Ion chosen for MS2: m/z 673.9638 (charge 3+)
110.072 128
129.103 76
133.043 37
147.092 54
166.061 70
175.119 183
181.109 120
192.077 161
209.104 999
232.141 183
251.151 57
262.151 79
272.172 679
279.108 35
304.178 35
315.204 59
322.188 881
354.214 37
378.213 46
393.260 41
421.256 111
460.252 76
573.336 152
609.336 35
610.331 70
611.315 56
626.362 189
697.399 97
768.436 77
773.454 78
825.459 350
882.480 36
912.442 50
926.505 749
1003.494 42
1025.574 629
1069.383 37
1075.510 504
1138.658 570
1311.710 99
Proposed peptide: KGC(cam)DHGQC(cam)GSC(cam)TVLLDGR (prob. 90%)
Mods: carbamidomethylation on C3, carbamidomethylation on C8 and carbamidomethylation on C11
Formula: C78H130N28O29S3
Monoisotopic mass: 2018.8721 Da
Precursor error: -1.2 ppm
Source protein: Carbon monoxide dehydrogenase small chain (cutS2, A0ABY3Z734)
Position in protein: 39-56
Species: Streptomyces rimosus
Observed mass: 2018.870 Da
Fragment annotation: y1 175.12, y2 232.14, y4 460.25, y5 573.34, y7 773.45, y9-NH3 1003.49, immonium H 110.07, immonium C(cam) 133.04

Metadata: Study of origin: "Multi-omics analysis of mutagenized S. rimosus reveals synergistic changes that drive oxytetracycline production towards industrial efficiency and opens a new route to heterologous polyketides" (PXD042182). The sample analysed here came from Streptomyces rimosus subsp. rimosus. Sample details: material: cells. enzyme=trypsin. The data come from Q Exactive HF. Multiply charged fragments may be listed at their singly charged m/z, since the data were charge-deconvoluted.